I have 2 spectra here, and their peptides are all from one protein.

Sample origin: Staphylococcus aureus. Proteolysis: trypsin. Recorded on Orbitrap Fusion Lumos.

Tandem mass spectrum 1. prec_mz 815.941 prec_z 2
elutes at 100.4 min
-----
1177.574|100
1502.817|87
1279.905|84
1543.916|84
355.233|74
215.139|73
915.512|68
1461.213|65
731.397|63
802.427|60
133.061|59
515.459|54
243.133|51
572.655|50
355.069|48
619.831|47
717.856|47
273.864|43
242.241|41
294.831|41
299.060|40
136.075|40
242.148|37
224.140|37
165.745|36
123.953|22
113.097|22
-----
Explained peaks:
731.397 y6
802.427 y7
915.512 y8
1177.574 y10
1502.817 y13
242.148 b2
355.233 b3
224.140 b2-H2O
Putative peptide: QLLVDM[+15.9949]IAVQDLEK
ID confidence: 99%

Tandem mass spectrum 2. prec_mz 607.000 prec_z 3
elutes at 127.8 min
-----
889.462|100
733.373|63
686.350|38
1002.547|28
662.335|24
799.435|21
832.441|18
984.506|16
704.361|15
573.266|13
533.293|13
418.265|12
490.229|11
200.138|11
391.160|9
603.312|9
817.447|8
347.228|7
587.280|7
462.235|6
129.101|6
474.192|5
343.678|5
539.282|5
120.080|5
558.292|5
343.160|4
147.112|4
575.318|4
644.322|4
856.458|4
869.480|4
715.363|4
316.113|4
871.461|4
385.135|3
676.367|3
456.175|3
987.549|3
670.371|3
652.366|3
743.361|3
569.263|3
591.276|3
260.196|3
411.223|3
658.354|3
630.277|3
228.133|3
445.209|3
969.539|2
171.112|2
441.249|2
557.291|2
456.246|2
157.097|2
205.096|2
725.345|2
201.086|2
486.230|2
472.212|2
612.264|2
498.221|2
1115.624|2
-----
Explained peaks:
147.112 y1
260.196 y2
347.228 y3
418.265 y4
533.293 y5
662.335 y6
733.373 y7
832.441 y8
889.462 y9
1002.547 y10
1115.624 y11
205.096 b2
391.160 b4
490.229 b5
603.312 b6
704.361 b7
817.447 b8
987.549 b10
129.101 y1-H2O
644.322 y6-H2O
715.363 y7-H2O
686.350 b7-H2O
799.435 b8-H2O
969.539 b10-H2O
462.235 a5
575.318 a6
676.367 a7
157.097 internal GV
171.112 internal LG
201.086 internal AE
228.133 internal GVA
316.113 internal AED
343.160 internal GADV
120.080 immonium F
Putative peptide: FGADVITILGVAEDASIK
ID confidence: 99%

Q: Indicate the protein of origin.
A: 3-hexulose-6-phosphate synthase (SAV0570, Q99W39).

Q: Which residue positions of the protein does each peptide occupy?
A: FGADVITILGVAEDASIK (76-93), QLLVDMIAVQDLEK (105-118).

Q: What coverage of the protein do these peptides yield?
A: Covered: 32 of 210 residues = 15%.